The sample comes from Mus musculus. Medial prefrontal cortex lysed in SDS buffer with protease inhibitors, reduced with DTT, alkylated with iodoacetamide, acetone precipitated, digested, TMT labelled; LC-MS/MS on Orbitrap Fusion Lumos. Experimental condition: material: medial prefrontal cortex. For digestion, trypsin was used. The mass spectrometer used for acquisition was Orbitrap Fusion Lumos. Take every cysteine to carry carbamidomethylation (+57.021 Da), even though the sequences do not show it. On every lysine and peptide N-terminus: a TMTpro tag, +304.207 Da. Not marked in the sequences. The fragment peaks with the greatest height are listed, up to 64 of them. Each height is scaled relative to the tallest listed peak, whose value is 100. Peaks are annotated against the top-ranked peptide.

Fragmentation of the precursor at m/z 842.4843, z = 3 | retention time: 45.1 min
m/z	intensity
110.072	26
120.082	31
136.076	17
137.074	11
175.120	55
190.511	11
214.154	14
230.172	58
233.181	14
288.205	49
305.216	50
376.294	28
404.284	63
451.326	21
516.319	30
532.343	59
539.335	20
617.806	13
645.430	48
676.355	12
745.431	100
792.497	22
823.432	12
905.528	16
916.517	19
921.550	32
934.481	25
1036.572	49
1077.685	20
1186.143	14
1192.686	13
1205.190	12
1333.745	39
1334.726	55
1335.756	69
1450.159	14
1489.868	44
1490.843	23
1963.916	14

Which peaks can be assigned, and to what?
175.12  y1 +R
288.21  y2 +I
516.32  y4 +VE
1077.69  y6 +KE
539.34  y6++
1192.69  y7 +D
1489.87  y10 +PTV
745.43  y10++
404.28  b1 +V
532.34  b2 +Q
645.43  b3 +L
792.50  b4 +F
921.55  b5 +E
1036.57  b6 +D
1333.75  b9 +PTV
376.29  a1
120.08  Imm-F
305.22  tag ion

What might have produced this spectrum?
1) VQLFEDPTVDKEVEIR (0.90)

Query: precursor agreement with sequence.
Referenced to the computed m/z of 842.4751, the error is +10.9 ppm.

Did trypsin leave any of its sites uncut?
Cleavage was missed after K11, for a total of 1.

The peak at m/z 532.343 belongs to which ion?
Peak at m/z 532.343, assigned b2: the first 2 residues (VQ), charge 1+.

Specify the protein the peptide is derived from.
CDK-activating kinase assembly factor MAT1 (Mnat1, P51949), residues 60 to 75.